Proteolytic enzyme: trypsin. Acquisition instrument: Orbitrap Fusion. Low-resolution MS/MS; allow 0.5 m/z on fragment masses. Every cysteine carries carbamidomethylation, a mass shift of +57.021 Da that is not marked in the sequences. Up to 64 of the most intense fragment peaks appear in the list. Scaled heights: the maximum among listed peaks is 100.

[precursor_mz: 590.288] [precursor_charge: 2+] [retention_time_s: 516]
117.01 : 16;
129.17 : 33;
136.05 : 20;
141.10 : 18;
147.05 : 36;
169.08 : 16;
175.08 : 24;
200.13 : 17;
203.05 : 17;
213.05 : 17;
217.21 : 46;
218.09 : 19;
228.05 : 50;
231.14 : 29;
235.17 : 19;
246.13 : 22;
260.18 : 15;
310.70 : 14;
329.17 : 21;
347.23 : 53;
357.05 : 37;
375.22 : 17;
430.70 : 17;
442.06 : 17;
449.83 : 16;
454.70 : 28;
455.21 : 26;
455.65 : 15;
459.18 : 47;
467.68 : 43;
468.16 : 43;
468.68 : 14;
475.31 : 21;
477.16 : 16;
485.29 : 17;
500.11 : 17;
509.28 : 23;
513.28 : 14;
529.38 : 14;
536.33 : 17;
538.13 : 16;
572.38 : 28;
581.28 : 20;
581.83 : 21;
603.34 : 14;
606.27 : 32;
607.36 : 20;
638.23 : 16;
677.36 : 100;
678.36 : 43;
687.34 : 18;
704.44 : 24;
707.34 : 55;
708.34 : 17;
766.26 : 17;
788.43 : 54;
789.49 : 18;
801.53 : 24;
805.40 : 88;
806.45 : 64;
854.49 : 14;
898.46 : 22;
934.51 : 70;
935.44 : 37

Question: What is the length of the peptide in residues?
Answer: 11 amino acid residues.

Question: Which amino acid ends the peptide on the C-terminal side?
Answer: Residue: lysine (K).

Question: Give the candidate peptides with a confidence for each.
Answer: {"SGTEQAMQSIK": "99%"}

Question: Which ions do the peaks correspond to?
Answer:
- 677.36: y6
- 805.40: y7
- 934.51: y8
- 347.23: y3
- 228.05: b3-H2O
- 467.68: y8^2
- 678.36: y6 13C
- 357.05: b4-H2O
- 935.44: y8 13C
- 147.05: y1
- 129.17: y1-H2O
- 606.27: y5
- 246.13: b3
- 475.31: y4
- 329.17: y3-H2O
- 581.28: p-H2O^2
- 687.34: b7-H2O
- 375.22: b4
- 117.01: a2
- 260.18: y2

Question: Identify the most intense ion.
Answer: That peak, m/z 677.36, is y6: the last 6 residues (AMQSIK), charge 1+.

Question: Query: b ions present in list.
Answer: b3 and b4.